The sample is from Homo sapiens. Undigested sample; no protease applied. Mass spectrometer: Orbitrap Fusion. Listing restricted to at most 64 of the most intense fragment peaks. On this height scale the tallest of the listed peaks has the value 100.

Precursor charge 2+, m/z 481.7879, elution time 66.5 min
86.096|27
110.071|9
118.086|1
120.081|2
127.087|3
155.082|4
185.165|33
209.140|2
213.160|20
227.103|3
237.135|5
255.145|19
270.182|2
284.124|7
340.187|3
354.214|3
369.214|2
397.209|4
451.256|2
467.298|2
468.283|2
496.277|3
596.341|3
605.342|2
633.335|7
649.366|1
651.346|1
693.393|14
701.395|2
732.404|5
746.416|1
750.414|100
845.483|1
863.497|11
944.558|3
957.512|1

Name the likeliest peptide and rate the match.
1. VIGPELVHV [near certain, 99%]

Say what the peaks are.
y1 118.086; y2 255.145; y3 354.214; y4 467.298; y5 596.341; y6 693.393; y7 750.414; y8 863.497; b2 213.160; b3 270.182; b5 496.277; b8 845.483; y2-H2O 237.135; y7-H2O 732.404; a2 185.165; a5 468.283; internal GP-CO 127.087; internal GP 155.082; internal PE 227.103; internal GPE 284.124; internal PEL 340.187; internal IGPE 397.209; Imm-L/I 86.096; Imm-H 110.071